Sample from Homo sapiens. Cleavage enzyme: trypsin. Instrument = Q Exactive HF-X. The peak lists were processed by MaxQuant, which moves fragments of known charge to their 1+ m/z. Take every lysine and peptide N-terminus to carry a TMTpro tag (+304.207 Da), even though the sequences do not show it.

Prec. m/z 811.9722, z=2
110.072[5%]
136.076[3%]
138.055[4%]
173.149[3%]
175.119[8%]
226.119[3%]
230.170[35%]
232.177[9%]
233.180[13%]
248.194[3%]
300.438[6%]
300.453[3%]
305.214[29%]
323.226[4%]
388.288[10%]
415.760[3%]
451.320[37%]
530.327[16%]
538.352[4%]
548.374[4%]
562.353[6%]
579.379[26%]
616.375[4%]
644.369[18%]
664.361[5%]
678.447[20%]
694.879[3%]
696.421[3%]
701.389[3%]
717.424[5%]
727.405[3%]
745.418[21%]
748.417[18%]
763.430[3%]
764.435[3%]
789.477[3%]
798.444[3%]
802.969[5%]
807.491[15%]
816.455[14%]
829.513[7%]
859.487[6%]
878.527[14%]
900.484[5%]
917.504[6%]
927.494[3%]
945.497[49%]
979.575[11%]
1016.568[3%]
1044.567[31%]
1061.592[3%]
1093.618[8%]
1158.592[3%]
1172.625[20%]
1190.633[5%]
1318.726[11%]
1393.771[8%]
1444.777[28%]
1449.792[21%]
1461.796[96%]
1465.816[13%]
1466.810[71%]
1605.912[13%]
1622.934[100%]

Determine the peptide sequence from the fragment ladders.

A precursor at m/z 811.9722 with charge 2+ means a neutral mass of 1621.930 Da.

y ions, from the C-terminus, starting at water plus a proton (19.018):
y1 451.320: +432.302 = K(+304.21)
y2 579.379: +128.059 = Q
y3 678.447: +99.068 = V
y4 807.491: +129.044 = E
y5 878.527: +71.036 = A
y6 979.575: +101.048 = T
y7 1093.618: +114.043 = N
How far from the last y ion to MH+? 529.32 = a gap (could be P + Q, after taking off the terminal +304.21, in either order)

b ladder, starting at 1.007 for a proton, read from the N-terminus:
b2 530.327: +529.320 = a gap (could be P + Q, after taking off the terminal +304.21, in either order)
b3 644.369: +114.042 = N
b4 745.418: +101.049 = T
b5 816.455: +71.037 = A
b6 945.497: +129.042 = E
b7 1044.567: +99.070 = V
b8 1172.625: +128.058 = Q
Interval from the last b ion to the full peptide (MH+ less H2O): 432.30 = K(+304.21)

So far the sequence reads [529.320]NTAEVQK, with masses in place of the unread parts.

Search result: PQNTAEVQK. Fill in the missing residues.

529.320 = (+304.21)-PQ (calculated 529.318)
The whole peptide comes to 1621.928 Da, against 1621.930 measured.

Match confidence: 99%
Marked peaks: y1 451.320, y2 579.379, y3 678.447, y4 807.491, y5 878.527, y6 979.575, y7 1093.618, b2 530.327, b3 644.369, b4 745.418, b5 816.455, b6 945.497, b7 1044.567, b8 1172.625, y2-NH3 562.353, y4-H2O 789.477, b4-H2O 727.405, b5-H2O 798.444, b6-H2O 927.494, a3 616.375, a4 717.424, a6 917.504, a7 1016.568, p-H2O++ 802.969, p 1622.934, cleaved tag 305.214